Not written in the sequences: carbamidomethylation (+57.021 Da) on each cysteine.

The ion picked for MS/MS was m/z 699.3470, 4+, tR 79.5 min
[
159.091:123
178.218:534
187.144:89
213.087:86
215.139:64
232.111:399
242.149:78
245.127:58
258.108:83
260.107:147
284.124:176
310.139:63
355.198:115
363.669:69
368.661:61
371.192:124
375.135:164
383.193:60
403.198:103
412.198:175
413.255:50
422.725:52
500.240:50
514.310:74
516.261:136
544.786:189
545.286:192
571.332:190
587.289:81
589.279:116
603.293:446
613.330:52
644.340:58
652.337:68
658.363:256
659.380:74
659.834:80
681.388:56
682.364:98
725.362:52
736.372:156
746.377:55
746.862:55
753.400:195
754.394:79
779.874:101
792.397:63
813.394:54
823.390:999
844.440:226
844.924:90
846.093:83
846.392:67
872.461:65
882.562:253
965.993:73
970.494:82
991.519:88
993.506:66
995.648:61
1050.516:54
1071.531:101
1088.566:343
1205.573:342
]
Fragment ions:
m/z 589.279: y5
m/z 363.669: y6++
m/z 823.390: y7
m/z 412.198: y7++
m/z 993.506: y9
m/z 1205.573: y11
m/z 603.293: y11++
m/z 659.834: y12++
m/z 844.924: y15++
m/z 965.993: y16++
m/z 644.340: y16+++
m/z 260.107: b2
m/z 375.135: b3
m/z 403.198: y7-H2O++
m/z 779.874: y14-NH3++
m/z 846.392: b7-H2O
m/z 232.111: a2
m/z 284.124: int PDA
m/z 371.192: int LQE
m/z 383.193: int PDAV
m/z 613.330: int K(gg)LQE
Leading candidate: CVDFQTLK(gg)LQELPDAVPHGEMPR (good, 90%)
Formula: C121H192N34O38S2; Calculated mass: 2793.3578 Da; Matched intensity: 44%; Cleavages seen: 10 of 22; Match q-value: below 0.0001; Measured neutral mass: 2793.359 Da

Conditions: The sample was obtained from Homo sapiens. The sample: strain: HEK293T; material: cells; genotype: mysterin RING finger mutant (H4014N) overexpression; extract: K-ε-GG ubiquitin remnant peptide enrichment. The digest was prepared with trypsin. The instrument in this experiment was Orbitrap Fusion Lumos; ions were fragmented by HCD.